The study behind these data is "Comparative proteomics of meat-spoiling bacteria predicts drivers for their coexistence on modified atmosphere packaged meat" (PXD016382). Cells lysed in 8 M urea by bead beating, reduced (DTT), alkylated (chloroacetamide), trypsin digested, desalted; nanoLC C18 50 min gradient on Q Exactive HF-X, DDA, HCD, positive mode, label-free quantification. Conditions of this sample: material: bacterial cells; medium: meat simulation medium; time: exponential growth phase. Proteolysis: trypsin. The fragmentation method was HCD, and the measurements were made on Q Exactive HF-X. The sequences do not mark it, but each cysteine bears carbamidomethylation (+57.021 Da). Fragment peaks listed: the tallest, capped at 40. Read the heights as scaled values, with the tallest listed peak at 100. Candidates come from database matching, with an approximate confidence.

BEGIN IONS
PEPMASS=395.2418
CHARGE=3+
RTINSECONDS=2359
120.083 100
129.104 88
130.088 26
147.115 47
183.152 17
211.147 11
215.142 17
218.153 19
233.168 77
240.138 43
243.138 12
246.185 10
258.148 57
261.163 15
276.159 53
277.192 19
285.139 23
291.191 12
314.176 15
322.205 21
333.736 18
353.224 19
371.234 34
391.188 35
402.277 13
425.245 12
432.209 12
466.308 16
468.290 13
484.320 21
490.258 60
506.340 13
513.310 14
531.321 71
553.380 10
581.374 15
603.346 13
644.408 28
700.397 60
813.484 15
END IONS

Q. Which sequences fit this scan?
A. IEKLPIVDEK (prob. 0.99)

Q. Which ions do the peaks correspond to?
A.
- y1-H2O+, 129.104
- y1-NH3+, 130.088
- y1+, 147.115
- int LP-CO, 183.152
- int LP, 211.147
- a2+, 215.142
- b2+, 243.138
- y2-H2O+, 258.148
- y2+, 276.159
- b5++, 291.191
- b3-H2O+, 353.224
- b3+, 371.234
- y3+, 391.188
- int PIVD, 425.245
- b4-H2O+, 466.308
- int EKLP, 468.290
- b4+, 484.320
- y4+, 490.258
- a5+, 553.380
- b5+, 581.374
- y5+, 603.346
- y6+, 700.397
- y7+, 813.484